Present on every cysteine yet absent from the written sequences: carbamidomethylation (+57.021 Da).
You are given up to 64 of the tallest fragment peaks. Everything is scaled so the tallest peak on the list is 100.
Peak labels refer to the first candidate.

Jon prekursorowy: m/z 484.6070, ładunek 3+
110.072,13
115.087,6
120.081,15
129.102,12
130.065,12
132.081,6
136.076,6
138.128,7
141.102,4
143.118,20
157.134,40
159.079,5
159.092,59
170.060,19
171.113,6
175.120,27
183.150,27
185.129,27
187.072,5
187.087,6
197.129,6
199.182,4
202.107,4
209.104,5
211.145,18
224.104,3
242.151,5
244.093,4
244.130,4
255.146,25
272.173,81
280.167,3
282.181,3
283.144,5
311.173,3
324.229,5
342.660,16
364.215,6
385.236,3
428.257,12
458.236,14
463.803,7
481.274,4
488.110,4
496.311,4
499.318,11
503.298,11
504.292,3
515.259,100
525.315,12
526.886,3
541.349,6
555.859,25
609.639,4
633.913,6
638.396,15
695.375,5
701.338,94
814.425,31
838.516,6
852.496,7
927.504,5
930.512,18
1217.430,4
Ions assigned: 175.12: y1; 272.17: y2; 458.24: y4; 515.26: y5; 701.34: y6; 814.43: y7; 927.50: y8; 185.13: b2; 428.26: b5; 638.40: b7; 255.15: y2-NH3; 342.66: y6-NH3^2; 157.13: a2; 159.08: GE-CO internal; 183.15: PI-CO internal; 187.07: GE internal; 211.15: PI internal; 244.09: GGE internal; 244.13: VGS internal; 324.23: PII internal; 159.09: immonium W
Putative peptide: ALVGSPIIWGGEPR 99%
Theoretical neutral mass: 1450.7932 Da
Mass error: +4.1 ppm
Matched intensity: 66%
Measured neutral mass: 1450.799 Da

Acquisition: The sample was sourced from Homo sapiens. Ion dissociation was performed by HCD.